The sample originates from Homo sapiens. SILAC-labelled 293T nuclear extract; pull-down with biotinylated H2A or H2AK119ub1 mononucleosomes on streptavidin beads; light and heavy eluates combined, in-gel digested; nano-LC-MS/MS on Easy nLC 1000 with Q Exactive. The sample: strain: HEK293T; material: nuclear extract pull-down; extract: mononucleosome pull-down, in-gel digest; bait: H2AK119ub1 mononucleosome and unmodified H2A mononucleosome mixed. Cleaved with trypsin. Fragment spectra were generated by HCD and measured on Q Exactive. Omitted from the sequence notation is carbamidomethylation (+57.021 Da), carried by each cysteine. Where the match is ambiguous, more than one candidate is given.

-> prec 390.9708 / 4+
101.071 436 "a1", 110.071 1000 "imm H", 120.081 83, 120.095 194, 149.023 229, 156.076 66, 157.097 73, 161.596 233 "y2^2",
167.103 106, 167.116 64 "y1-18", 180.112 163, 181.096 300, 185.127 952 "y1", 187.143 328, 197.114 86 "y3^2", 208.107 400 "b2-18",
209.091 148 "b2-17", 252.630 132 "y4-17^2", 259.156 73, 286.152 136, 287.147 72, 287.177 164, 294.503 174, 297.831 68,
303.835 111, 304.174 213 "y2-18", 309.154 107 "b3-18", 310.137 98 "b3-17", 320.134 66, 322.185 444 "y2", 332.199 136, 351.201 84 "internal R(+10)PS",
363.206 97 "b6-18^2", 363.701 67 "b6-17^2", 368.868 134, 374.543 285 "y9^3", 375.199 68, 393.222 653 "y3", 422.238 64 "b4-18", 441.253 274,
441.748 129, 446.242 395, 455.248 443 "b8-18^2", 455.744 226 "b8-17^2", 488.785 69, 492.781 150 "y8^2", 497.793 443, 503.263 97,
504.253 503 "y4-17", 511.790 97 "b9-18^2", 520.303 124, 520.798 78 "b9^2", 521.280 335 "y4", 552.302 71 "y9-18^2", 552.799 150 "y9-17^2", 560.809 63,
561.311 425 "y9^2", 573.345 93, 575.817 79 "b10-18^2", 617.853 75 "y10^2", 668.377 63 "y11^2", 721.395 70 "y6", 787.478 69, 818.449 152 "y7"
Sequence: QPTLHR(+10)PSIQAHR(+10)
Reliability: 99%
Precursor error: -0.4 ppm; Explained intensity: 65%; Backbone bonds with an ion: 10 of 12; Measured neutral mass: 1559.854 Da